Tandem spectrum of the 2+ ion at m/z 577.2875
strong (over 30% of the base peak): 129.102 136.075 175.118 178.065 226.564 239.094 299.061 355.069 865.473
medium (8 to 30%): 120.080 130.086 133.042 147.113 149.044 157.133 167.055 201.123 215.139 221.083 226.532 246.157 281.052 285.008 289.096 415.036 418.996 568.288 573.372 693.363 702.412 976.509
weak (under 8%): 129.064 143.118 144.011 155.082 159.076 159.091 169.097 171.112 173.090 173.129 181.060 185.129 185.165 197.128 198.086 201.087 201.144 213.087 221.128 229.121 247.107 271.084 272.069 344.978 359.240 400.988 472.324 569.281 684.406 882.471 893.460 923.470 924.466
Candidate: C(cam)QYETLIAR
How sure: almost certain
Chemical formula: C49H80N14O16S; Precursor mass error: +0.6 ppm; Cleavages seen: 7 of 8; Precursor neutral mass: 1152.560 Da; Order taken from the database: C1-Q2
Identified fragments:
- 133.042: a1
- 136.075: imm Y
- 175.118: y1
- 246.157: y2
- 271.084: b2-H2O
- 272.069: b2-NH3
- 289.096: b2
- 359.240: y3
- 472.324: y4
- 568.288: parent-H2O(2+)
- 573.372: y5
- 684.406: y6-H2O
- 702.412: y6
- 865.473: y7
- 976.509: y8-NH3

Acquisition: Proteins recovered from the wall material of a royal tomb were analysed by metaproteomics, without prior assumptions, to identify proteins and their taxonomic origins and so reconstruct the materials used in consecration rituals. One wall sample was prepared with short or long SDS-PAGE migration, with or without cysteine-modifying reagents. Conditions of this sample: material: tomb wall material. For digestion, trypsin was used. Instrument: Orbitrap Exploris 480.